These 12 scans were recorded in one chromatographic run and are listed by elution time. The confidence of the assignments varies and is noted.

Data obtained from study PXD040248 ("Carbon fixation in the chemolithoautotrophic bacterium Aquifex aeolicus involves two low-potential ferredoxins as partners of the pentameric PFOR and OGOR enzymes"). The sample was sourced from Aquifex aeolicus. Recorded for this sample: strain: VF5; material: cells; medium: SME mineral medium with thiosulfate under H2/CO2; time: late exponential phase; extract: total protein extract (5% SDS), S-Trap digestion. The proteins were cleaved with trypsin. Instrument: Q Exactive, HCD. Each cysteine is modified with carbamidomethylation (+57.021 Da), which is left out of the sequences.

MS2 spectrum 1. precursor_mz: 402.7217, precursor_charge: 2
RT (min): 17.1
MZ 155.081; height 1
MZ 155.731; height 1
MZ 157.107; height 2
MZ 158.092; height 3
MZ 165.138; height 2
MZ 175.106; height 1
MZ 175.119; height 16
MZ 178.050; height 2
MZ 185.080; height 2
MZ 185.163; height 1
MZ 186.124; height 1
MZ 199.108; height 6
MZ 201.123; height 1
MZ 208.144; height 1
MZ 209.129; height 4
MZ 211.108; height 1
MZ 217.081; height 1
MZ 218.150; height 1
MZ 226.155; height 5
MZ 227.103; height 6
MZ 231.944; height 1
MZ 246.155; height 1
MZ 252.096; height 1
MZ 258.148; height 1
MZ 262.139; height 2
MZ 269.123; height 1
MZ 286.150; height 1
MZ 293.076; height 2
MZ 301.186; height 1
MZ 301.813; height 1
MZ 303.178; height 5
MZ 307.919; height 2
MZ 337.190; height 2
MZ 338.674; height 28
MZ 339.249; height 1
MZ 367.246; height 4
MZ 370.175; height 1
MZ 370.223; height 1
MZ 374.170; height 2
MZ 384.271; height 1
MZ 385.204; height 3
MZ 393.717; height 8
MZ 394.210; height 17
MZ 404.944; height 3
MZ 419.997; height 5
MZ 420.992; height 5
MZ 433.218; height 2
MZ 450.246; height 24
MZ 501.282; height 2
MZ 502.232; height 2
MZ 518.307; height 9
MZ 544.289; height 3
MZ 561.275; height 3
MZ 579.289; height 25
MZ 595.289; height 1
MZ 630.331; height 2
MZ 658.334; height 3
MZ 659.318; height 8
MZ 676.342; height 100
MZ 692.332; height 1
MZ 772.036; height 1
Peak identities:
676.342  y6
338.674  y6++
579.289  y5
450.246  y4
394.210  precursor-NH3++
175.119  y1
659.318  y6-NH3
393.717  precursor-H2O++
227.103  int. PE
199.108  int. PE-CO
226.155  b2
303.178  y3
209.129  b2-NH3
158.092  y1-NH3
658.334  y6-H2O
561.275  y5-H2O
337.190  b3-H2O
630.331  b6
433.218  y4-NH3
157.107  y1-H2O
374.170  int. PEF
502.232  int. PEFGA
208.144  b2-H2O
286.150  y3-NH3
246.155  y2
Top candidate: KPEFGAR (0.99)

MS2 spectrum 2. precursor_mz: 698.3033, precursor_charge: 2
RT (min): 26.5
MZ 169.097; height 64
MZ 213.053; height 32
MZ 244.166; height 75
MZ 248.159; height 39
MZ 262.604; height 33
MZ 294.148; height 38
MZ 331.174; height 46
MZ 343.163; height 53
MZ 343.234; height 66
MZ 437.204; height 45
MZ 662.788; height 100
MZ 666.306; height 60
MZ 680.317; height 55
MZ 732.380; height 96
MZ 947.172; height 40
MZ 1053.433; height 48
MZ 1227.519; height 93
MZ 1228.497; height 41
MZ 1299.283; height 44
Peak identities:
662.788  y12++
1227.519  y11
169.097  b2
666.306  precursor-CH4SO++
343.163  b4
1053.433  y9
248.159  y2
Top candidate: APSSGNM(ox)MNQNTK (0.35); or APSSGNMM(ox)NQNTK (0.35); or anything else (0.30)
The fragments leave the site open.

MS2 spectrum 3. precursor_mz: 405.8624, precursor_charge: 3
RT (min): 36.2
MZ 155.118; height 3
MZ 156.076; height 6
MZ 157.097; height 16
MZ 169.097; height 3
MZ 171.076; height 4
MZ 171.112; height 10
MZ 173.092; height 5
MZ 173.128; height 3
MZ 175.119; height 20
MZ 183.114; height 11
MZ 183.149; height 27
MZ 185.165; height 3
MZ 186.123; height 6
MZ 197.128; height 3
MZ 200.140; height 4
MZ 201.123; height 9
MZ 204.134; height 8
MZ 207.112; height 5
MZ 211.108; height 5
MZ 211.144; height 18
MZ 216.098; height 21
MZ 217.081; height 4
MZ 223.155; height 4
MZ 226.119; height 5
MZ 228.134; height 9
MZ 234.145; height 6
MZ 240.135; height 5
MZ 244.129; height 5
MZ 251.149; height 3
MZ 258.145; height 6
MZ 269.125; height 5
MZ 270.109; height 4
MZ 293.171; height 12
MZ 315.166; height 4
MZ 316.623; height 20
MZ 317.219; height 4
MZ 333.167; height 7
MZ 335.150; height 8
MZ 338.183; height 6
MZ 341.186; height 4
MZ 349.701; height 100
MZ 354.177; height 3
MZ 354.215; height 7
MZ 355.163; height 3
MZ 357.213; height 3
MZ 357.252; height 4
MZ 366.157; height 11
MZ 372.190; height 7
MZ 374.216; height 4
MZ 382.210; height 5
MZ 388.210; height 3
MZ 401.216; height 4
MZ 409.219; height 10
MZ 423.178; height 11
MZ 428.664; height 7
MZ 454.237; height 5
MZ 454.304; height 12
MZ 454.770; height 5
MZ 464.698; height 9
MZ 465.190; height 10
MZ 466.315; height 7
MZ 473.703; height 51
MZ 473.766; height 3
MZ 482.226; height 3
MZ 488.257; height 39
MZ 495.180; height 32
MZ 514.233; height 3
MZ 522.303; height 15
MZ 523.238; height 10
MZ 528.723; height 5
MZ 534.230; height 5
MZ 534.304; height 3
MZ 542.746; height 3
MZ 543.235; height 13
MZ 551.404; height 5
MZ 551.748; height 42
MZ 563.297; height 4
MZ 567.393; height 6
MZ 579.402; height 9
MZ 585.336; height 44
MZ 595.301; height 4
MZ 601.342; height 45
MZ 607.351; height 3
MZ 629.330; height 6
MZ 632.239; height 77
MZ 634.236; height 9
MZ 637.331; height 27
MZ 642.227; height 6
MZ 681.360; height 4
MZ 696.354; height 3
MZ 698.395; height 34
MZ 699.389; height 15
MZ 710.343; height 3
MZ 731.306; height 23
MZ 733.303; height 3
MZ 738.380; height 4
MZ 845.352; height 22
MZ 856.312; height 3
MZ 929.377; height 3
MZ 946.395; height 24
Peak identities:
632.239  y4
473.703  y7++
551.748  y9++
495.180  y3
946.395  y7
731.306  y5
845.352  y6
316.623  y4++
175.119  y1
543.235  y9-NH3++
423.178  y6++
366.157  y5++
465.190  y7-NH3++
523.238  y8++
171.112  b2
464.698  y7-H2O++
335.150  y2
372.190  int. GVTN
258.145  int. GVT
240.135  int. GVT-H2O
315.166  int. VTN
542.746  y9-H2O++
929.377  y7-NH3
514.233  y8-H2O++
Top candidate: LGVTNVHCCR (0.99)

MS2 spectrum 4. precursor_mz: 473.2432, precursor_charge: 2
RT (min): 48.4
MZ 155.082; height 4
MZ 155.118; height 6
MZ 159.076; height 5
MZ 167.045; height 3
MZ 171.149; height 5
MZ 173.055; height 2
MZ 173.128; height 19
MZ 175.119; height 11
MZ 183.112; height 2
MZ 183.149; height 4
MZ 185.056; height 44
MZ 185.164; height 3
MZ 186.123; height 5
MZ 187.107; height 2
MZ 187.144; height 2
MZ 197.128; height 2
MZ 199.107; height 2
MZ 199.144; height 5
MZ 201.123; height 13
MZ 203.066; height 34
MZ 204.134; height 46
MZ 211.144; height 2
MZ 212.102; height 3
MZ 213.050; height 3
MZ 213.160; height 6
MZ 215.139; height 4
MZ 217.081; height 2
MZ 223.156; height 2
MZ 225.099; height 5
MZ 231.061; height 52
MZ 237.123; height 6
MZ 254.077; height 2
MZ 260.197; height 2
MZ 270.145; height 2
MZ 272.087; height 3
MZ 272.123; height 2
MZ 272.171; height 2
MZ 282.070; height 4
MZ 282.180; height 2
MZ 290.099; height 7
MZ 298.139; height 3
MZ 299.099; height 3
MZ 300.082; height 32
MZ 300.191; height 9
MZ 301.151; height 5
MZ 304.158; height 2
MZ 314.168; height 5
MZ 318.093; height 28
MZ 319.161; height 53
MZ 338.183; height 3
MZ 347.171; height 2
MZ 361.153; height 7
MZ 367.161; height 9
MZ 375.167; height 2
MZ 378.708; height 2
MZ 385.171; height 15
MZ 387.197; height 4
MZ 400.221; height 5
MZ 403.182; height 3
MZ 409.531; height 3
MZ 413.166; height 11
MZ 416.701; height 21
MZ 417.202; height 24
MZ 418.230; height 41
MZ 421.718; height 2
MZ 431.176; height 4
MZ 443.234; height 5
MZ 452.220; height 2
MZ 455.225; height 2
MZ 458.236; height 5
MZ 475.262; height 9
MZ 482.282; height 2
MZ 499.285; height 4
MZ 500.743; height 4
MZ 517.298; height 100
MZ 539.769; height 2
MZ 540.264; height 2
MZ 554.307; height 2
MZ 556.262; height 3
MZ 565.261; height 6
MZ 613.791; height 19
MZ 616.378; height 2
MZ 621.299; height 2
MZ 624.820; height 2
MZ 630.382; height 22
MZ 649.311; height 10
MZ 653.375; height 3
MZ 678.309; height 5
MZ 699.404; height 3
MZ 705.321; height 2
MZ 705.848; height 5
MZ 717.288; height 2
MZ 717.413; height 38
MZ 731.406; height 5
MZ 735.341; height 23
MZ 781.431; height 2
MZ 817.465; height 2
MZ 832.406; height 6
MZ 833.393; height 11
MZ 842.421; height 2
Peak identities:
735.341  y7
416.701  y8++
175.119  y1
458.236  y4
183.149  a2
387.197  y3
621.299  y5
211.144  b2
Top candidate: IPGGYAPDR (0.90)

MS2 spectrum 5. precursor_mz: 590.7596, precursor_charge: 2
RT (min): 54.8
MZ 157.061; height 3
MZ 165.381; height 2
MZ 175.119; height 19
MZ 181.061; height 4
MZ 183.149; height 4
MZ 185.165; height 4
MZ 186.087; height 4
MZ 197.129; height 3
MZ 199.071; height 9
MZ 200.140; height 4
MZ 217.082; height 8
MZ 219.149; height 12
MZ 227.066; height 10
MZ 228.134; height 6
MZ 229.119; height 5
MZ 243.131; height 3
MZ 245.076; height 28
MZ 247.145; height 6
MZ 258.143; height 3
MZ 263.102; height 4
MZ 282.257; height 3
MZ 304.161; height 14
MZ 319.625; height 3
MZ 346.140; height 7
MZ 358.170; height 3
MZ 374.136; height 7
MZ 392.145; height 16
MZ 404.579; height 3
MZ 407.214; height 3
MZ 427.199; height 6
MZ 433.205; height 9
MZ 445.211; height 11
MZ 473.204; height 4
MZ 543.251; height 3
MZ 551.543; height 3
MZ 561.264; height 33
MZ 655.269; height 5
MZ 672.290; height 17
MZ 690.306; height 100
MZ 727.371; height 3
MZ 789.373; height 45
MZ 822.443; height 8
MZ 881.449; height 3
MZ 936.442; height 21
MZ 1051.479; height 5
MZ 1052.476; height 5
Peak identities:
690.306  y5
789.373  y6
561.264  y4
245.076  b2
936.442  y7
175.119  y1
672.290  y5-H2O
392.145  b3
304.161  y2
219.149  int. FV-CO
227.066  b2-H2O
433.205  y3
217.082  a2
374.136  b3-H2O
247.145  int. FV
229.119  int. VE
1052.476  y8 isotope
1051.479  y8
473.204  b4-H2O
263.102  int. DF
543.251  y4-H2O
Top candidate: EDFVEQEER (0.99)

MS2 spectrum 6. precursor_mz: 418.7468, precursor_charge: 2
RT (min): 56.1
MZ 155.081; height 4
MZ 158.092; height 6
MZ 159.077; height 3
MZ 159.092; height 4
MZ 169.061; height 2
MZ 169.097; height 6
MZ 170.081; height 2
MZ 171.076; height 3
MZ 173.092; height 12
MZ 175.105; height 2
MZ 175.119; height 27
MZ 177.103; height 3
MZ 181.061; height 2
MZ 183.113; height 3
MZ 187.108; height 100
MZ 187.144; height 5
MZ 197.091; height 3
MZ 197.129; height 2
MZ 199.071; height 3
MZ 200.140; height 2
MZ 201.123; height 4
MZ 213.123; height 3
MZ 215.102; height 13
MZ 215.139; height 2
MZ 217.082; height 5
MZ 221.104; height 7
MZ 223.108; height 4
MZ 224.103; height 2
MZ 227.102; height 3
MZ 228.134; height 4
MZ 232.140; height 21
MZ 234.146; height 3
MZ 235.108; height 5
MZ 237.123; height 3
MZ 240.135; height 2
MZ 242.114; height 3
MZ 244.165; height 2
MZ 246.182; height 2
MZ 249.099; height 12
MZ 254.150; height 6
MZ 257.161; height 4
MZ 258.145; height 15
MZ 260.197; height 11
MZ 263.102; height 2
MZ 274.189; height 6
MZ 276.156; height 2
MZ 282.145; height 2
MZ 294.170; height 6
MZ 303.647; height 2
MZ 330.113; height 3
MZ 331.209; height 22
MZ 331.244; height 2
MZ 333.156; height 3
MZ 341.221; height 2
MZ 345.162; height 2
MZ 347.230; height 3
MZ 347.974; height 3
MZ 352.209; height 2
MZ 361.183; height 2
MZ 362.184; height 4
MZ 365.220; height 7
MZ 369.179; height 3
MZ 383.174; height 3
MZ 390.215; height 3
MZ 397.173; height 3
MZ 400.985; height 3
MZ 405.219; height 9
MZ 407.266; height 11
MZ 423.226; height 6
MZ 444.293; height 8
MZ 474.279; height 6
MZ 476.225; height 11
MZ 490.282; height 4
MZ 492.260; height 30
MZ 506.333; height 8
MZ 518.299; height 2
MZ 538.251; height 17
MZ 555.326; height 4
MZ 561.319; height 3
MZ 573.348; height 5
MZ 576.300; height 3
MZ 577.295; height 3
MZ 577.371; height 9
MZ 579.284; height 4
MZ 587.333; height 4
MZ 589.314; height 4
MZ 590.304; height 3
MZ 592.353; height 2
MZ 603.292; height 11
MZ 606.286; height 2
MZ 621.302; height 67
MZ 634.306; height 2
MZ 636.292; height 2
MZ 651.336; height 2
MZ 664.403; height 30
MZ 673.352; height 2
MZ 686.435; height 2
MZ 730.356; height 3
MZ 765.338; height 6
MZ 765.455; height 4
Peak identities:
664.403  y6
173.092  b2
407.266  y3
260.197  y2
577.371  y5
506.333  y4
155.081  b2-H2O
765.455  y7
242.114  b3-H2O
577.295  b6
Top candidate: ATSAVFLK (0.90)

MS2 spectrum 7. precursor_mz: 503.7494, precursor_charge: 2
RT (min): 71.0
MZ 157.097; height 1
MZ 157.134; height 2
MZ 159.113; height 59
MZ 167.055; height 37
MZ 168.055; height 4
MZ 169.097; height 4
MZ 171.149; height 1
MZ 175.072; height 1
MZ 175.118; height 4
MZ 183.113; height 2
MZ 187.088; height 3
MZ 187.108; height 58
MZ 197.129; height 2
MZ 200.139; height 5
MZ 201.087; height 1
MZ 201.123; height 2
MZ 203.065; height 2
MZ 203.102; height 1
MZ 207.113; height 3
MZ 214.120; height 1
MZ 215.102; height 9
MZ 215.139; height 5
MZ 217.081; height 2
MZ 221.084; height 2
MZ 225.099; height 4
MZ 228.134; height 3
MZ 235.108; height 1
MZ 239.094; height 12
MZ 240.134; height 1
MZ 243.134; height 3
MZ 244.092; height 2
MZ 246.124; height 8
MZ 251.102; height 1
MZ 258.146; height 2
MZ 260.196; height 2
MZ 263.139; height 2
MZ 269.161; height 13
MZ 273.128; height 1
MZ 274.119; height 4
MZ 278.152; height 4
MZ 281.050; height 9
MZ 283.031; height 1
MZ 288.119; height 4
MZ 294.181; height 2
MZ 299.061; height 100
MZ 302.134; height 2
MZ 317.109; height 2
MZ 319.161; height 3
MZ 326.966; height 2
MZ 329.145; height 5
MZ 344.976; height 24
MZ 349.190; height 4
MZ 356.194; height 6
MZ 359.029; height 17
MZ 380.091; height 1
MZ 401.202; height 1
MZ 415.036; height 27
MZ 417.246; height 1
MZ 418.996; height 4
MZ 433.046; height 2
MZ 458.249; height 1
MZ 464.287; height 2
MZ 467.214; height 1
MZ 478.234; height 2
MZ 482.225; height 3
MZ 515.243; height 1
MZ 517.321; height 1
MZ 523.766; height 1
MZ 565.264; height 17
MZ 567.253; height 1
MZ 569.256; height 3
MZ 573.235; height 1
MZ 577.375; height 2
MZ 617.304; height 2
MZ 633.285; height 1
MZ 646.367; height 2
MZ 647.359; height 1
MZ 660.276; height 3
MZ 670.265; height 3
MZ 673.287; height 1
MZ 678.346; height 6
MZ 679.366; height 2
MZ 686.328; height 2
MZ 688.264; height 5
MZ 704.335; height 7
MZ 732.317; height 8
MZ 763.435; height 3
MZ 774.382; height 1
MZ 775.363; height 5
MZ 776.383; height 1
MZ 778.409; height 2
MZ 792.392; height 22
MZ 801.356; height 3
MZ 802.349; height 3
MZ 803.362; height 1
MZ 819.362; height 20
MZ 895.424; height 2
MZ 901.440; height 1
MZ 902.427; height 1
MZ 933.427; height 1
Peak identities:
187.108  a2
792.392  y7
565.264  y5
215.102  b2
678.346  y6
329.145  b3
775.363  y7-NH3
349.190  y3
288.119  int. SEA
278.152  y2
478.234  y4
401.202  int. ISEA
774.382  y7-H2O
Top candidate: DVNISEAMK (0.80); or anything else (0.20)

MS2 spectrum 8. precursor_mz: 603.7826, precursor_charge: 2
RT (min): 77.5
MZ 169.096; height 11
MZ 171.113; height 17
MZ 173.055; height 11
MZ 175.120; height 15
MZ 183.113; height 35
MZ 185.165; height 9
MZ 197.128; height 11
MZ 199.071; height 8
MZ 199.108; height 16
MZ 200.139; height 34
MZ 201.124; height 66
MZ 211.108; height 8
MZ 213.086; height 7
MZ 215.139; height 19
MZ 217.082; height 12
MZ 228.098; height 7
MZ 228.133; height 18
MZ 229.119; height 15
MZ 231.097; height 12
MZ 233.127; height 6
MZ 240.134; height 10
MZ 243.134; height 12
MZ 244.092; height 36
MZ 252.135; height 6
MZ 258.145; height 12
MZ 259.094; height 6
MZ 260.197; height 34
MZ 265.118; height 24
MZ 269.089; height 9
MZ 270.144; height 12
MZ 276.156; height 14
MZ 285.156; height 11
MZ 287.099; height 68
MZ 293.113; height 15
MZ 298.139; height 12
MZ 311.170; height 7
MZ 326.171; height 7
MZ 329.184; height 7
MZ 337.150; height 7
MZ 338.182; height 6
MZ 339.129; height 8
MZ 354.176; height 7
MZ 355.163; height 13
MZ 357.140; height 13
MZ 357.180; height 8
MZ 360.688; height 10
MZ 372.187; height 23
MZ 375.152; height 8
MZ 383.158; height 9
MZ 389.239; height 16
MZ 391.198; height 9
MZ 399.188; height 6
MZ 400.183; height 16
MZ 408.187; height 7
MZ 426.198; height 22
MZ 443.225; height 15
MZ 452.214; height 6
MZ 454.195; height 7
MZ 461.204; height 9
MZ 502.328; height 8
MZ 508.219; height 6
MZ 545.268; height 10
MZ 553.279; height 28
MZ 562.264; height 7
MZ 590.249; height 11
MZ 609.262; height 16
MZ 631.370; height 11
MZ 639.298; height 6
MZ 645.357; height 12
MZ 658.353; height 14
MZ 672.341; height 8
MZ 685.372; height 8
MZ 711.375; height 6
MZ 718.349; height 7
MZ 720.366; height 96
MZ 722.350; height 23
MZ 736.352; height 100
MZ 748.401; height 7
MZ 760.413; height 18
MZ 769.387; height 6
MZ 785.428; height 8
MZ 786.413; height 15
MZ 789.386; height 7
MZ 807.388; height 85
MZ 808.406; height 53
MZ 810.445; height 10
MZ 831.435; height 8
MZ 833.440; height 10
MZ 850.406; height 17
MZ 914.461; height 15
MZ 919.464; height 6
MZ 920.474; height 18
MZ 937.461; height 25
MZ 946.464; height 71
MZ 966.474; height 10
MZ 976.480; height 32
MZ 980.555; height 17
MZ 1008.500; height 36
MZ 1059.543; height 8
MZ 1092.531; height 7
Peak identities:
736.352  y6
807.388  y7
287.099  b3
372.187  a4
920.474  y8
400.183  b4
276.156  y2
258.145  y2-H2O
173.055  b2
285.156  int. GNI
590.249  int. PSFEE
383.158  b4-NH3
461.204  int. PSFE
269.089  b3-H2O
454.195  b5-NH3
639.298  y5
Top candidate: N(deam)GNIAPSFEEK (0.80); or NGN(deam)IAPSFEEK (0.15)
The fragments leave the site open.

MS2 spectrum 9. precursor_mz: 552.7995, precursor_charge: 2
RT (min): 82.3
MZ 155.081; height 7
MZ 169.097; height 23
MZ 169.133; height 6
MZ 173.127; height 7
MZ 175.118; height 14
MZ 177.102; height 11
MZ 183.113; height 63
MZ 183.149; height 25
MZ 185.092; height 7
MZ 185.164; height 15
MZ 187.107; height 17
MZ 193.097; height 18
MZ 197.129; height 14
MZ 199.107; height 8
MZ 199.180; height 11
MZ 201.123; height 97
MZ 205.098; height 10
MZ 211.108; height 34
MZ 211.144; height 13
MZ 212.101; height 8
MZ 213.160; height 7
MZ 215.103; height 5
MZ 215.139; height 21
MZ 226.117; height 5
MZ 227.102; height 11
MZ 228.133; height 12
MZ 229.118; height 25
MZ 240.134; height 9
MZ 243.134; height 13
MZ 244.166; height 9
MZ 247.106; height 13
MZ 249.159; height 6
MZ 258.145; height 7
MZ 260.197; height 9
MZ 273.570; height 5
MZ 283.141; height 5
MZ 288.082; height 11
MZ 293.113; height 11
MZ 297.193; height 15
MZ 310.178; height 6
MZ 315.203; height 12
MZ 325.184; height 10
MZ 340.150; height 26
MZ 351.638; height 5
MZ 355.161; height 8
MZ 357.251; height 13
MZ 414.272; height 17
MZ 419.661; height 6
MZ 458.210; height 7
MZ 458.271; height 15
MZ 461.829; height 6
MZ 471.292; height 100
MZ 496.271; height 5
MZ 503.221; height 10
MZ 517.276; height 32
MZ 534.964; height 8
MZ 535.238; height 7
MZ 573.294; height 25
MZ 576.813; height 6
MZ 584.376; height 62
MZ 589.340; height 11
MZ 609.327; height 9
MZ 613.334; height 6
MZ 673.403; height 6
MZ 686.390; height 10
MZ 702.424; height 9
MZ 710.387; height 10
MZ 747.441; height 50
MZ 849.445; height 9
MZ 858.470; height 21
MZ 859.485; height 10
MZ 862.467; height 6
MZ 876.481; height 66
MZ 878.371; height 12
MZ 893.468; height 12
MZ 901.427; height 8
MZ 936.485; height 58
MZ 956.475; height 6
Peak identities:
471.292  y5
201.123  a2
876.481  y8
584.376  y6
747.441  y7
211.108  b2-H2O
340.150  b3-H2O
183.149  int. PI-CO
229.118  b2
858.470  y8-H2O
414.272  y4
211.144  int. PI
357.251  y3
228.133  int. LGG
293.113  int. EY
325.184  int. LGGP
260.197  y2
212.101  int. GGP
155.081  int. GP
Top candidate: EVEYLGGPIK (0.99)

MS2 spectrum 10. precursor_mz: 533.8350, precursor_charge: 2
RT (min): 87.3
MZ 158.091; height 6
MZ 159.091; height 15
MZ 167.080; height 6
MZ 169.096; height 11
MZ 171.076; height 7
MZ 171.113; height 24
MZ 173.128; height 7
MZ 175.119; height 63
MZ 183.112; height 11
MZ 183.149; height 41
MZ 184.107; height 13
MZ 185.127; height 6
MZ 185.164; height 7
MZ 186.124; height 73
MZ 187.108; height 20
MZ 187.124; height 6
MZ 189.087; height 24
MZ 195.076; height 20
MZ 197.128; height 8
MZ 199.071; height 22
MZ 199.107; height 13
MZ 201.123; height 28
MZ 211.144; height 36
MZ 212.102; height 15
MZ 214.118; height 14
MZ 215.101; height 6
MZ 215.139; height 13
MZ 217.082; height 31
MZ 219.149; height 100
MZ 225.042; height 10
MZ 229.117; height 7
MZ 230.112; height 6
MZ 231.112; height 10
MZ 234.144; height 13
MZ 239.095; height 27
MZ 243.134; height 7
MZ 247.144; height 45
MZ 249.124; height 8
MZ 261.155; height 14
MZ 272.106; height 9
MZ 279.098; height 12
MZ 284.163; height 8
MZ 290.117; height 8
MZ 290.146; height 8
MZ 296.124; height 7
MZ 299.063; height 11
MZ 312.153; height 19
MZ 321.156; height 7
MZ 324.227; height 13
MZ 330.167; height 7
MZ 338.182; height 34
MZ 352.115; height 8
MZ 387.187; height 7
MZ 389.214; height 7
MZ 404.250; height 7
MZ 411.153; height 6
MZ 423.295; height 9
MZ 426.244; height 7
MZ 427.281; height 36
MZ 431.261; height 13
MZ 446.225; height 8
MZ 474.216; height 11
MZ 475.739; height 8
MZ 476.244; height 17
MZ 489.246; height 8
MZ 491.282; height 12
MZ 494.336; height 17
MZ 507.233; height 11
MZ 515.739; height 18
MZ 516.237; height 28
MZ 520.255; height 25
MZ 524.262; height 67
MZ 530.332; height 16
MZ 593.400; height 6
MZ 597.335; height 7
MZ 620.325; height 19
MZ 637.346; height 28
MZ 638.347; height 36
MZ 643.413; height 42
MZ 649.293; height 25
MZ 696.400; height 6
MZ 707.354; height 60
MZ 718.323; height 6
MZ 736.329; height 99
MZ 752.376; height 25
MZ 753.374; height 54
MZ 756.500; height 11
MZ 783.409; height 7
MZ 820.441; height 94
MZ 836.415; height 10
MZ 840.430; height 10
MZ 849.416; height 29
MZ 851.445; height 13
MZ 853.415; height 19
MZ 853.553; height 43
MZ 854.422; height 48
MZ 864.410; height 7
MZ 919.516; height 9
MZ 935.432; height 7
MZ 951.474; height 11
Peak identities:
186.124  a2
853.553  y8
643.413  y6
427.281  y8++
530.332  y5
214.118  b2
261.155  y2
431.261  y4
756.500  y7
Top candidate: NVPIIVAVNK (0.90)

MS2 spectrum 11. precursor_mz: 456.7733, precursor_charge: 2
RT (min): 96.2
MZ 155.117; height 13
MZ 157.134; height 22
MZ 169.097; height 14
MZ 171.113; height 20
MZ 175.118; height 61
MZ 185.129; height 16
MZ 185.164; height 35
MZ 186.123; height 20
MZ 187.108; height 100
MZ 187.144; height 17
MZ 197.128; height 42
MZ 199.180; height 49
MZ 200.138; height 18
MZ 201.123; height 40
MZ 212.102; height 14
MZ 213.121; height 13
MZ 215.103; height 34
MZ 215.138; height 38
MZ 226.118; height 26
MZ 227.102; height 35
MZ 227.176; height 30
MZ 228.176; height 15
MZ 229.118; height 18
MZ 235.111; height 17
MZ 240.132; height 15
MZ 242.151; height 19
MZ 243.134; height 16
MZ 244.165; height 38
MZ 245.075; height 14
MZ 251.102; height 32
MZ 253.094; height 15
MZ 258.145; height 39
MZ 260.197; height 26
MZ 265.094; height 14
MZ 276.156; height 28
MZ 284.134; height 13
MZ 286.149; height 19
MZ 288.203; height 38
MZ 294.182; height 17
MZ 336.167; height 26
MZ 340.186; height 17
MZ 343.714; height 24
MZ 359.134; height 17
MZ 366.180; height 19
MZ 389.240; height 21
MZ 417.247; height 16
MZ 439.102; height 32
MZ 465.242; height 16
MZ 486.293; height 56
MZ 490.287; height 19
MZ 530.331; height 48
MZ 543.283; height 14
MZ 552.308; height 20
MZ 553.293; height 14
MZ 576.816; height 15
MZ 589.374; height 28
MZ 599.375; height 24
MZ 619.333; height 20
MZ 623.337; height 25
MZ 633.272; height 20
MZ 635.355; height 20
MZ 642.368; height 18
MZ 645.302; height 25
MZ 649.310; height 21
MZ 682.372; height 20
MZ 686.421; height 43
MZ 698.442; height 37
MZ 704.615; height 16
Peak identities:
187.108  a2
486.293  y4
698.442  y6
215.103  b2
260.197  y2
599.375  y5
389.240  y3
Top candidate: DVVLPEIK (0.80); or anything else (0.20)

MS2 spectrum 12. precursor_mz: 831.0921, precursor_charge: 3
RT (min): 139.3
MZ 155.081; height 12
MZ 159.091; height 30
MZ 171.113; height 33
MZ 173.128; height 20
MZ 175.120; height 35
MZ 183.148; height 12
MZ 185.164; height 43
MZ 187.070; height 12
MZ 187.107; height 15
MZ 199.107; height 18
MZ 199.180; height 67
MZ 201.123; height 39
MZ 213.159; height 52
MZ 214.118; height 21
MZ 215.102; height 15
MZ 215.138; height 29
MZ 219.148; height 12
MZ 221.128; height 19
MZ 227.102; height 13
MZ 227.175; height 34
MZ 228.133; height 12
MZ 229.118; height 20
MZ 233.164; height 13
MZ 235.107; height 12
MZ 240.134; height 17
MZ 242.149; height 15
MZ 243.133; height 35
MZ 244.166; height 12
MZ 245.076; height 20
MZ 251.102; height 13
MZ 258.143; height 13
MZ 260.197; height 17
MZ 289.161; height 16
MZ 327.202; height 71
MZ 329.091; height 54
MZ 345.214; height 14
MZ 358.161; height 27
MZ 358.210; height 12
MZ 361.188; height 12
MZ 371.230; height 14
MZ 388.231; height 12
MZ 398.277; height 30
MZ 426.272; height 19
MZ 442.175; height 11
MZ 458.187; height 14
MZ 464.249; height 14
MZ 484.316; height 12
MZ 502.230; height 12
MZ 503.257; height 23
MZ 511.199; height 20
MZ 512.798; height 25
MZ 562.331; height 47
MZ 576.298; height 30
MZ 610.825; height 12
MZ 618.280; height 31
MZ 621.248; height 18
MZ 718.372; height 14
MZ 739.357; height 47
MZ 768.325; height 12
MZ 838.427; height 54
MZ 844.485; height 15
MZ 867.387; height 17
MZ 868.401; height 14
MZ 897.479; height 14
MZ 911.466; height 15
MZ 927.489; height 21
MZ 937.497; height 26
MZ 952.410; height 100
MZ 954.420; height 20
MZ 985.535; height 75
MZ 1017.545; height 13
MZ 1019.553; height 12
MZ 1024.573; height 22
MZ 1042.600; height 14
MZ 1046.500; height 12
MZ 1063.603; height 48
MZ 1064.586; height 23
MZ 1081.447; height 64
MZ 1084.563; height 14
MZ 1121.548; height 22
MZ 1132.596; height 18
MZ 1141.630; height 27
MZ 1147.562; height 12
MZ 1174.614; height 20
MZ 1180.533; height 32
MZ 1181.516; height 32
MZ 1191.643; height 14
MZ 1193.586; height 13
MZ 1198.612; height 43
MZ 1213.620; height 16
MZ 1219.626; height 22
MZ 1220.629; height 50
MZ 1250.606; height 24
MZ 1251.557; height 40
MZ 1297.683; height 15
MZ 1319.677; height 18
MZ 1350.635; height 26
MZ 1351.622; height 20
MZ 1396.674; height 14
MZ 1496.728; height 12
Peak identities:
327.202  b3
838.427  y7
213.159  b2
562.331  b6-H2O
739.357  y6
1198.612  y11
185.164  a2
576.298  y5
398.277  a4
937.497  y8
214.118  int. VGG
426.272  b4
621.248  int. PGSSEY
260.197  y2
1297.683  y12
1084.563  y9
458.187  int. PGSSE
1193.586  b11
361.188  int. FVGG
1046.500  b10
Top candidate: IVNVPGSSEYFVGGFVVYSNDLK with an M+1 precursor (0.99)